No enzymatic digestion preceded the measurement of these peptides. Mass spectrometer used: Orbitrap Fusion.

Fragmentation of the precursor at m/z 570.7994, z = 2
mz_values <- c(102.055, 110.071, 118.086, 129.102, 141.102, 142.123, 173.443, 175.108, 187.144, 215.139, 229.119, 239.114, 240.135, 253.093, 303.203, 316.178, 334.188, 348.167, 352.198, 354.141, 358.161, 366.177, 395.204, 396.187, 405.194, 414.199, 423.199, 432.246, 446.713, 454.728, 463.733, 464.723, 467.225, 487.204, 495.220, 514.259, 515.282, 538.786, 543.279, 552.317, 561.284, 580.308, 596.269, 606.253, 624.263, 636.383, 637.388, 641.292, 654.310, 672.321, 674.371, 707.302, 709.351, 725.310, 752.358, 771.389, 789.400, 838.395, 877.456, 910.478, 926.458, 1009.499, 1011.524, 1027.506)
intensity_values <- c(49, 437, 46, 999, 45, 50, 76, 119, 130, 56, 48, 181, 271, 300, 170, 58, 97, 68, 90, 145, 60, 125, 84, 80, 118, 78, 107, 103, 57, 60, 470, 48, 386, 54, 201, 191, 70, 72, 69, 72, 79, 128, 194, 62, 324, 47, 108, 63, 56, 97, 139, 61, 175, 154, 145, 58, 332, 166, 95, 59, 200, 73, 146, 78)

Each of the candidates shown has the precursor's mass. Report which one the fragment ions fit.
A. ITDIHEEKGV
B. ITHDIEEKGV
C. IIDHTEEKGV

Final answer: B, ITHDIEEKGV. Matching the b and y ions to the spectrum gives 13 for A, 18 for B and 10 for C.

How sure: 0.99
Matched peaks: 102.06 is imm E, 110.07 is imm H, 118.09 is y1, 175.11 is y2, 187.14 is a2, 215.14 is b2, 229.12 is int DI, 239.11 is int TH, 253.09 is int HD, 303.20 is y3, 334.19 is b3-18, 352.20 is b3, 354.14 is int THD, 358.16 is int DIE, 366.18 is int HDI, 395.20 is y7^2, 432.25 is y4, 454.73 is y8-18^2, 463.73 is y8^2, 467.23 is b4, 487.20 is int DIEE, 495.22 is int HDIE, 514.26 is y9^2, 543.28 is y5-18, 552.32 is a5, 561.28 is y5, 580.31 is b5, 674.37 is y6, 709.35 is b6, 771.39 is y7-18, 789.40 is y7, 838.40 is b7, 926.46 is y8, 1009.50 is y9-18, 1027.51 is y9